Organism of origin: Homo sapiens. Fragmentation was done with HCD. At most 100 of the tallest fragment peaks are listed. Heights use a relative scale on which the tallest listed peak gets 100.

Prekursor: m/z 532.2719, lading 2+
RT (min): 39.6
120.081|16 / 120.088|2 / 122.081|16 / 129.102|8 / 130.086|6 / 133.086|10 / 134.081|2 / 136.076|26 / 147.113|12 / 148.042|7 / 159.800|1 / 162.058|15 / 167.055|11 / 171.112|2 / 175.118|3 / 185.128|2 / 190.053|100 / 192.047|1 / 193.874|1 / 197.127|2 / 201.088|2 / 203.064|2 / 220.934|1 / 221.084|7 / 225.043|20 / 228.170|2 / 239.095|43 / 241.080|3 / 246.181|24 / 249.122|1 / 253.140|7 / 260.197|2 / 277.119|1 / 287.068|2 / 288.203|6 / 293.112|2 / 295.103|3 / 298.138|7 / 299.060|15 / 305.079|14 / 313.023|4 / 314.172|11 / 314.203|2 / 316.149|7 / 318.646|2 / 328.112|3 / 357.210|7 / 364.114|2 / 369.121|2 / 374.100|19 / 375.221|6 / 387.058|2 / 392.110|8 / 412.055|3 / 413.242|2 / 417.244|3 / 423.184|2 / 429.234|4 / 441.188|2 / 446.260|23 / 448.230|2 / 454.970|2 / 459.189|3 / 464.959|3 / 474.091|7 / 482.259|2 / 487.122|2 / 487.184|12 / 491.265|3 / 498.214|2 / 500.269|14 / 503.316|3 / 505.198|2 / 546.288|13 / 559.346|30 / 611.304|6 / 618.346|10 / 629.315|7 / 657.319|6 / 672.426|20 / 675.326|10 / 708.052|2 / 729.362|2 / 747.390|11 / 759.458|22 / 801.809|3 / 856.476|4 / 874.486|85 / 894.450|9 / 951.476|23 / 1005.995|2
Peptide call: (ac)-M(ox)DSIIAEVK
ID confidence: very strong
Runners-up: none
Modified residues: acetylation on the N-terminus and oxidation on M1
Molecular formula: C45H78N10O17S
Calculated monoisotopic mass: 1062.5267 Da
Precursor mass error: +2.4 ppm
Share of listed intensity explained: 57%
From protein: Keratin, type II cytoskeletal 8 (KRT8, P05787)
Protein's organism: Homo sapiens
Measured neutral mass: 1062.529 Da
Residues whose order the peaks leave open: none
Labelled peaks: 147.113 y1, 246.181 y2, 375.221 y3, 446.260 y4, 559.346 y5, 672.426 y6, 759.458 y7, 874.486 y8, 190.053 b1, 305.079 b2, 392.110 b3, 505.198 b4, 129.102 y1-18, 130.086 y1-17, 228.170 y2-18, 357.210 y3-18, 429.234 y4-17, 856.476 y8-18, 241.080 b2-64, 287.068 b2-18, 328.112 b3-64, 374.100 b3-18, 487.184 b4-18, 162.058 a1, 364.114 a3, 500.269 parent-64(2+), 185.128 int. IA, 201.088 int. AE, 203.064 int. DS, 298.138 int. DSI-18, 314.172 int. IAE, 316.149 int. DSI, 413.242 int. IAEV